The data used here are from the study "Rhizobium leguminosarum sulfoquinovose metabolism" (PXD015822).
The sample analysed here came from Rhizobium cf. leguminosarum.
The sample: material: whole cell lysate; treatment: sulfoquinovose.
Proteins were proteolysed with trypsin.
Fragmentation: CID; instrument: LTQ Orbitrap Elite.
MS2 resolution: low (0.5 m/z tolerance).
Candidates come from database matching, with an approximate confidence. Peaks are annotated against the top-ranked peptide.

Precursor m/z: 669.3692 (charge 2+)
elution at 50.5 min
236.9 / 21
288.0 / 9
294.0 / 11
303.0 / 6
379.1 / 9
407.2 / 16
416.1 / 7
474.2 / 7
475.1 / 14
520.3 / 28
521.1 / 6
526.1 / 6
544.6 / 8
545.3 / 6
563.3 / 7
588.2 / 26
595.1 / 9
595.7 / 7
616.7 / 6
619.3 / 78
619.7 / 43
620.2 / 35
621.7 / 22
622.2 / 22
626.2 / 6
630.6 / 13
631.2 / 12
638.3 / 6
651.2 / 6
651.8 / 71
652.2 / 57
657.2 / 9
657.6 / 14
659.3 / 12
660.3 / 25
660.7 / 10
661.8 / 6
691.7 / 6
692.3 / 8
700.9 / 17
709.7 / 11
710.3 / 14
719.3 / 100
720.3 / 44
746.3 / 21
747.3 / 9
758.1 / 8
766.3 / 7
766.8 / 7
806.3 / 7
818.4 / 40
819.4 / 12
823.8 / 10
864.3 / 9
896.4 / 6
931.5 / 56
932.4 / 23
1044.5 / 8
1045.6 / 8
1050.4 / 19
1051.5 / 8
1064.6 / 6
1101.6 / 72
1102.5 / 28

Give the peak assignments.
294.0,b3
379.1,a4
407.2,b4
520.3,b5
521.1,b5 isotope
619.3,b6
619.7,y12 2+
622.2,y6
660.3,precursor-H2O 2+
719.3,y7
720.3,y7 isotope
818.4,y8
819.4,y8 isotope
931.5,y9
932.4,y9 isotope
1044.5,y10
1101.6,y11
1102.5,y11 isotope

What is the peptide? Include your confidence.
VHGILVPGGFGER
Certainty: almost certain, 99%

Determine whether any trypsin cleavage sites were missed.
None present.

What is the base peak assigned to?
m/z 719.3: y7, the last 7 residues (PGGFGER), charge 1+.

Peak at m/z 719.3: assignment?
m/z 719.3, ion y7, the last 7 residues (PGGFGER), charge 1+.